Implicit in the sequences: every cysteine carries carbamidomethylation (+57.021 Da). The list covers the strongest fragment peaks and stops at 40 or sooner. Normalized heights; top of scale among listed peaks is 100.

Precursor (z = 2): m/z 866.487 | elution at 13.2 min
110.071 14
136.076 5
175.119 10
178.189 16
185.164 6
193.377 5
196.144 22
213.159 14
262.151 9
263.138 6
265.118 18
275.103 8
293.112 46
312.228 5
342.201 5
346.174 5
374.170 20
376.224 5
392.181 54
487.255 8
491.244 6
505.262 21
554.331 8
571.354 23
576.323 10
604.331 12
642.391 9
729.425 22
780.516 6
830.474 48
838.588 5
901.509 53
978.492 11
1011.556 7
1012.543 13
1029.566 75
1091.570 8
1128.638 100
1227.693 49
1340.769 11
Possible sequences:
1) EYVLVVQATSAPLVSR (favoured)
2) EYVIVVQATSAPLVSR (outside chance)
Leucine and isoleucine cannot be told apart here.
Measured neutral mass: 1730.959 Da
Fragment assignments under the best match: 1128.638 = y11, 1029.566 = y10, 392.181 = b3, 901.509 = y9, 1227.693 = y12, 830.474 = y8, 293.112 = b2, 571.354 = y5, 729.425 = y7, 505.262 = b4, 374.170 = b3-18, 265.118 = a2, 213.159 = internal VL, 1012.543 = y10-17, 604.331 = b5, 1340.769 = y13, 175.119 = y1, 262.151 = y2, 642.391 = y6, 275.103 = b2-18, 554.331 = y5-17, 487.255 = b4-18, 1011.556 = y10-18, 185.164 = internal VL-28, 263.138 = internal YV, 136.076 = immonium Y, 312.228 = internal VLV, 376.224 = internal YVL

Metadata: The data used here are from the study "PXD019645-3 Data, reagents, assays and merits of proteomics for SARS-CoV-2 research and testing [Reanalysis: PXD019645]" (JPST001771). Sample conditions: material: cells. Protease for the digest: trypsin. Mass spectrometer used: Orbitrap Fusion Lumos.